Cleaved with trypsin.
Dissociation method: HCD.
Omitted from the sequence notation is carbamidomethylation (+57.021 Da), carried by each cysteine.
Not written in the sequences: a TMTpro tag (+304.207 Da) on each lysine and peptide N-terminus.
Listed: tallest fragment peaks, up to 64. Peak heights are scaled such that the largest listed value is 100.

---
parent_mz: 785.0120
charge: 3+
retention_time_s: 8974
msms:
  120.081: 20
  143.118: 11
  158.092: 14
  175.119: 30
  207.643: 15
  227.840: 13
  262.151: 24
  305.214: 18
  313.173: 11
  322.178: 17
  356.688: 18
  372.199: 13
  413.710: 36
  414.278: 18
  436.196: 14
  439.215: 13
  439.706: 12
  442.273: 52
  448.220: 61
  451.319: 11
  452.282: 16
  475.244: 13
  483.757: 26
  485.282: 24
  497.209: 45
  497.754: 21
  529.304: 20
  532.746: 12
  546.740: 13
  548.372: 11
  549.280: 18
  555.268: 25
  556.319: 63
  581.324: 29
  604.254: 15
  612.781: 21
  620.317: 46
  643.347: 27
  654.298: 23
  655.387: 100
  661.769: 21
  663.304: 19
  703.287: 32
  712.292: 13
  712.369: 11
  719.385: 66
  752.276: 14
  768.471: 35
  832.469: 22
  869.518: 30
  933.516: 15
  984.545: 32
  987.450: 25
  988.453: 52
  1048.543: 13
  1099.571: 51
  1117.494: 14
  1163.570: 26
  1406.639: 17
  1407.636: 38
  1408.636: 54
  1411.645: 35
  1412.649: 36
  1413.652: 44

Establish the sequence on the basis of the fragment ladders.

Precursor m/z = 785.0120, charge = 3+, neutral mass = 2352.014 Da.

Take water plus a proton (19.018) as the start and read the y series from the C-terminus:
y1 175.119: +156.101 = R
y3 436.196: +261.077 = a gap that fits C(+57.02) + T, or M(+15.99) + N (order open)
y4 549.280: +113.084 = L/I
y5 620.317: +71.037 = A
y6 719.385: +99.068 = V
y7 832.469: +113.084 = L/I
y8 933.516: +101.047 = T
y9 1048.543: +115.027 = D
y10 1163.570: +115.027 = D
From the final y ion to the full peptide (MH+): 1189.45 = a gap of unknown composition

b series, reading in from the N-terminus, initial value a proton (1.007):
b1 442.273: +441.266 = H with the terminal +304.21
b2 529.304: +87.031 = S
b3 643.347: +114.043 = N

The complement of y 1163.570 lies 547.11 from b 643.347: a gap of unknown composition

Together the steps give HSN[gap 547.11]DDTLVAL[gap 261.077]R, with each open stretch written as its mass. Leu and Ile weigh the same, so both are written L.

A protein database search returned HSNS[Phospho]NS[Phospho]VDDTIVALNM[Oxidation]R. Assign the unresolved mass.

The gap of 547.11 is S[Phospho]NS[Phospho]V, calculated 547.108.
The gap of 261.077 is NM[Oxidation], calculated 261.078.
Calculated mass 2352.014 Da; observed 2352.014 Da.

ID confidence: 0.99
Fragment matches: 175.12: y1; 436.20: y3; 549.28: y4; 620.32: y5; 719.39: y6; 832.47: y7; 933.52: y8; 1048.54: y9; 1163.57: y10; 442.27: b1; 529.30: b2; 643.35: b3; 322.18: b3 2+; 158.09: y1-NH3; 372.20: y3-CH4SO; 485.28: y4-CH4SO; 556.32: y5-CH4SO; 655.39: y6-CH4SO; 768.47: y7-CH4SO; 869.52: y8-CH4SO; 984.55: y9-CH4SO; 1099.57: y10-CH4SO; 313.17: b3-H2O 2+; 712.37: b4-H3PO4; 356.69: b4-H3PO4 2+; 413.71: b5-H3PO4 2+; 497.21: b6-H3PO4 2+; 546.74: b7-H3PO4 2+; 604.25: b8-H3PO4 2+; 661.77: b9-H3PO4 2+; 712.29: b10-H3PO4 2+; 752.28: b10-H2O 2+; 414.28: a1; 305.21: tag ion